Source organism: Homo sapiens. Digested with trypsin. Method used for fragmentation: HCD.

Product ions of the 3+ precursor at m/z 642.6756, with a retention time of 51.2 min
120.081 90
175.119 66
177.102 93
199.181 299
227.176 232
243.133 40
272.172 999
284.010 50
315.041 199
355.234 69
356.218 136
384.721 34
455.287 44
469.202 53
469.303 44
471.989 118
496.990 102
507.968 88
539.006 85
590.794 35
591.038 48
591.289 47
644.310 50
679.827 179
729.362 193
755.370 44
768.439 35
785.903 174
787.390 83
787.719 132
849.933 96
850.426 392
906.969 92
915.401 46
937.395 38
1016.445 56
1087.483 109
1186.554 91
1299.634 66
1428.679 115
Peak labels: 175.12 is y1 +R; 272.17 is y2 +P; 1186.55 is y10; 644.31 is y11 2+ +T; 679.83 is y12 2+ +A; 729.36 is y13 2+ +V; 785.90 is y14 2+ +L; 850.43 is y15 2+ +Q[+0.9840]; 906.97 is y16 2+ +L; 227.18 is b2 +IL; 356.22 is b3 +Q[+0.9840]; 469.30 is b4 +L; 199.18 is a2; 243.13 is int(LQ[+0.9840]); 455.29 is int(LQ[+0.9840]LV)
Suggested sequence: ILQ[+0.9840]LVATGAVRDWDDPR
Estimated confidence: 0.99
PTMs: deamidation on Q3; Formula: C85H136N24O27; Calculated mass: 1925.0007 Da; Precursor mass error: +2.2 ppm; Intensity explained: 61%; Cleavages seen: 9 of 16; Residues the ladder does not order: G8-D15